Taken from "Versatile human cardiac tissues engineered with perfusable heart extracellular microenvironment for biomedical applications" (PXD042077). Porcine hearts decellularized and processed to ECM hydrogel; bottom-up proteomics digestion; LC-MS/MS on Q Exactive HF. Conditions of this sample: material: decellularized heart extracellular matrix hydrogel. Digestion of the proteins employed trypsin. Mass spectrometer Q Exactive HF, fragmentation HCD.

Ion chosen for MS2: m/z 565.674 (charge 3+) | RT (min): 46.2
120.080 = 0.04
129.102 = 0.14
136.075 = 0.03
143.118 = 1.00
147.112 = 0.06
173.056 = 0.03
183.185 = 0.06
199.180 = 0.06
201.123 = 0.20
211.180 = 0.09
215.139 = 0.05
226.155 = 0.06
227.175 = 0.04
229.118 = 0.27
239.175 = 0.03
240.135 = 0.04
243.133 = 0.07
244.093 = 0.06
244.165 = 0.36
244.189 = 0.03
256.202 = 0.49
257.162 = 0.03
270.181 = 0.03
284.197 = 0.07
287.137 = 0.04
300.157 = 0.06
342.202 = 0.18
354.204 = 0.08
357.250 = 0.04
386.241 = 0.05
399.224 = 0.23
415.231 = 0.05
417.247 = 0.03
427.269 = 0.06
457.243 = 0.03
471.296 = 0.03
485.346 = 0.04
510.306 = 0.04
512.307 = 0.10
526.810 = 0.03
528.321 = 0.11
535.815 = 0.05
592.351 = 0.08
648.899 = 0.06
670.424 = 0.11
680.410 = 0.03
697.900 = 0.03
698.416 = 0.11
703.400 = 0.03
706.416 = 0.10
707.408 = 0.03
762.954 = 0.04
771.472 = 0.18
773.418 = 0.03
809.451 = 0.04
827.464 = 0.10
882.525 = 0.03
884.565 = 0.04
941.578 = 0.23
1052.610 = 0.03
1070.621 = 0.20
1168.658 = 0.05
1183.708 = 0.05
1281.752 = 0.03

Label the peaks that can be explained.
y1-H2O	129.10
a1	143.12
y1	147.11
int. LL-CO	199.18
int. LD-CO	201.12
int. LT	215.14
y2-H2O	226.16
int. LL	227.18
int. LD	229.12
int. LE	243.13
y2	244.17
a2	256.20
int. QK	257.16
b2	284.20
int. TGQ	287.14
int. LEG	300.16
int. LDL	342.20
y3	357.25
y7^2	386.24
b3	399.22
int. TGQK	415.23
int. GQKL	427.27
y9^2	471.30
y4	485.35
b4	512.31
y10-H2O^2	526.81
y10^2	535.82
y11^2	592.35
y12^2	648.90
y6	670.42
y13-NH3^2	697.90
y13^2	706.42
y14^2	762.95
y7	771.47
y8	884.57
y9	941.58
y10-H2O	1052.61
y10	1070.62
y11	1183.71

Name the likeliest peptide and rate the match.
[Carbamidomethyl]-LLDLLEGLTGQKLPK
Conf.: 0.85
Lower-ranked matches: none